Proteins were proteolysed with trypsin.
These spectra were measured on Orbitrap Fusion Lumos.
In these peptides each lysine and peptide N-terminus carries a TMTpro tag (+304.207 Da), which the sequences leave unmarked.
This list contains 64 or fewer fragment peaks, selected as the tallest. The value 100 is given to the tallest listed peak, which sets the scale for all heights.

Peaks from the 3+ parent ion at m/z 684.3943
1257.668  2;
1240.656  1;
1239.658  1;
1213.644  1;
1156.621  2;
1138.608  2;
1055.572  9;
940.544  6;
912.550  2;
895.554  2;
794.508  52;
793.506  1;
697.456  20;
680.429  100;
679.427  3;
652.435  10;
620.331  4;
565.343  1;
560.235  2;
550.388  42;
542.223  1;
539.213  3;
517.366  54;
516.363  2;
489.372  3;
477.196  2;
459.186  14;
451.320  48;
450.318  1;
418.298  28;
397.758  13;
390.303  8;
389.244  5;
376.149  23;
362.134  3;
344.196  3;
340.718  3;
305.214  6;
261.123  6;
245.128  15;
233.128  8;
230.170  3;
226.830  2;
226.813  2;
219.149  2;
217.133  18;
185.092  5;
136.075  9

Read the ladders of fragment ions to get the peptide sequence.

The precursor has m/z 684.3943 and charge 3+, which gives a neutral mass of 2050.161 Da.

From the C-terminus, the y series, with water plus one proton (19.018) as its origin:
y1 451.320: +432.302 = K(+304.21)
y2 550.388: +99.068 = V
y3 697.456: +147.068 = F
y4 794.508: +97.052 = P
y5 895.554: +101.046 = T
From the last y ion up to MH+: 1155.61 = an unresolved gap

The b ladder begins at 1.007 (a proton) and is read from the N-terminus:
b1 418.298: +417.291 = L/I with the terminal +304.21
b2 517.366: +99.068 = V
b3 680.429: +163.063 = Y
b5 940.544: +260.115 = possibly L/I + M(+15.99), or P + Y
b6 1055.572: +115.028 = D
b7 1156.621: +101.049 = T
b8 1257.668: +101.047 = T

These steps get as far as LVY[260.115]DTTPFVK, leaving the gaps open. L is written for L/I.

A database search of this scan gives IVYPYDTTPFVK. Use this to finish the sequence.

- PY: calculated 260.116, observed 260.115
Peptide mass: 2050.164 Da (calculated).

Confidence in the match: very high, 99%
Peak identities:
451.320	y1 +K
550.388	y2 +V
697.456	y3 +F
794.508	y4 +P
397.758	y4++
895.554	y5 +T
418.298	b1 +I
517.366	b2 +V
680.429	b3 +Y
940.544	b5 +PY
1055.572	b6 +D
1156.621	b7 +T
1257.668	b8 +T
340.718	y3-NH3++
389.244	y4-NH3++
1138.608	b7-H2O
1239.658	b8-H2O
390.303	a1
489.372	a2
652.435	a3
912.550	a5
217.133	int PF-CO
233.128	int YP-CO
245.128	int PF
261.123	int YP
344.196	int PFV
376.149	int PYD
477.196	int PYDT
539.213	int YPYD
136.075	immonium Y
305.214	whole tag
1240.656	b8-H2O isotope